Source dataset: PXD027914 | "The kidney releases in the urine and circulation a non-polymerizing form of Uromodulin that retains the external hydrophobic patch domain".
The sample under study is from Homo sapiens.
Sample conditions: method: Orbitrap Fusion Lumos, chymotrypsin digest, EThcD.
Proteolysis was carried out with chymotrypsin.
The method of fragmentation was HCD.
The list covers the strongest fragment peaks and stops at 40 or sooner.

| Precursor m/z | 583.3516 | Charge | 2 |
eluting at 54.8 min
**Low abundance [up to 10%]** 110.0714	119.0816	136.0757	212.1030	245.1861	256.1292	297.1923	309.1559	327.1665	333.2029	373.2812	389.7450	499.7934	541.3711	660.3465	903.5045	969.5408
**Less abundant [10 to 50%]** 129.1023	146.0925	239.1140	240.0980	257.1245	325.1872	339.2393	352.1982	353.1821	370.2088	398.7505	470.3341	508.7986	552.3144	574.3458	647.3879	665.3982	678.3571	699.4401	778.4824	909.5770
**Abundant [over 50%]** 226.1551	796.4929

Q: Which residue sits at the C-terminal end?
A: L/I, leucine or isoleucine.

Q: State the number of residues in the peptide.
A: A total of 11 residues.

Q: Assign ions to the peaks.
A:
- y2, 245.1861
- y3, 373.2812
- y4, 470.3341
- y5, 541.3711
- y7, 699.4401
- y8, 796.4929
- y8²⁺, 398.7505
- y9, 909.5770
- b2, 257.1245
- b3, 370.2088
- y8-H2O, 778.4824
- y8-H2O²⁺, 389.7450
- b2-H2O, 239.1140
- b2-NH3, 240.0980
- b3-H2O, 352.1982
- b3-NH3, 353.1821
- b7-H2O, 678.3571
- b9-H2O, 903.5045
- b10-H2O²⁺, 508.7986
- precursor-H2O²⁺, 574.3458
- internal PK, 226.1551
- internal PGT, 256.1292
- internal APK, 297.1923
- internal PGTA, 327.1665
- internal PKL, 339.2393
- internal PGTAPK, 552.3144

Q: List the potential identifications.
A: QQLPGTAPKLL
P(correct): 0.99

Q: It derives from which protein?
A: Immunoglobulin lambda variable 1-40 (IGLV1-40, P01703), residues 58 to 68 (shared; other genes: 4).

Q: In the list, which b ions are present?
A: b2 and b3.

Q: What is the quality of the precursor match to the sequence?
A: The mass error is +1.7 ppm, as the calculated m/z is 583.3506.

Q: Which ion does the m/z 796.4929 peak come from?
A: The ion y8 accounts for m/z 796.4929: the last 8 residues (PGTAPKLL), charge 1+.